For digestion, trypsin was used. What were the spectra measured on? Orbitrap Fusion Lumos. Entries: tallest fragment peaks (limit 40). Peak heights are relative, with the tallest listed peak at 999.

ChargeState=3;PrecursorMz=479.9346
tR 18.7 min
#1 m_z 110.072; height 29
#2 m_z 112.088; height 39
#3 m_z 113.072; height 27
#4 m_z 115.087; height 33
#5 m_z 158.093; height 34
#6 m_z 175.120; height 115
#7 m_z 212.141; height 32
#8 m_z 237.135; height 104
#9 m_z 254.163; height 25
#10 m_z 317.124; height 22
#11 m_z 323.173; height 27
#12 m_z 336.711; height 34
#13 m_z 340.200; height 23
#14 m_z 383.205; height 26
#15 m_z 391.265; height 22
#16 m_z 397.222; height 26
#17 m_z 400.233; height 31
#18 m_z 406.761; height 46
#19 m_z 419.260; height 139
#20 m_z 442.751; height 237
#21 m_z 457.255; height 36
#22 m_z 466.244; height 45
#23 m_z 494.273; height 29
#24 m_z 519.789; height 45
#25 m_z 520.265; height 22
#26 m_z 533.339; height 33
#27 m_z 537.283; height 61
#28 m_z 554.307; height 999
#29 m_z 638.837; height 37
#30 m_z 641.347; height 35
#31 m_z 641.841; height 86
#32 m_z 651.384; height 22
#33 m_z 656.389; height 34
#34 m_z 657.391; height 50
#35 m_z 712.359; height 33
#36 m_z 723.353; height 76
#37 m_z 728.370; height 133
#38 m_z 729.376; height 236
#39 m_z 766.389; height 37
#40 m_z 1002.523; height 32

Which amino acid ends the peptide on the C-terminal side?
Arginine, written R.

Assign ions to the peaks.
y1 +R 175.120; y4 +PAG 400.233; y5 +G 457.255; y6 +P 554.307; y8 +PD 766.389; b1 +[+304.2071]-N 419.260; b3 2+ +PR 336.711; b5 2+ +PD 442.751; b7 2+ +PG 519.789; y1-NH3 158.093; y4-NH3 383.205; y6-NH3 537.283; y10-NH3 1002.523; a1 391.265; PR internal 254.163; PGPA internal 323.173; PRPD internal 466.244; imm R-NH3 112.088

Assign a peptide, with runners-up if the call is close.
[+304.2071]-NPRPDPGPAGR
How sure: 0.99
Other contenders: nothing close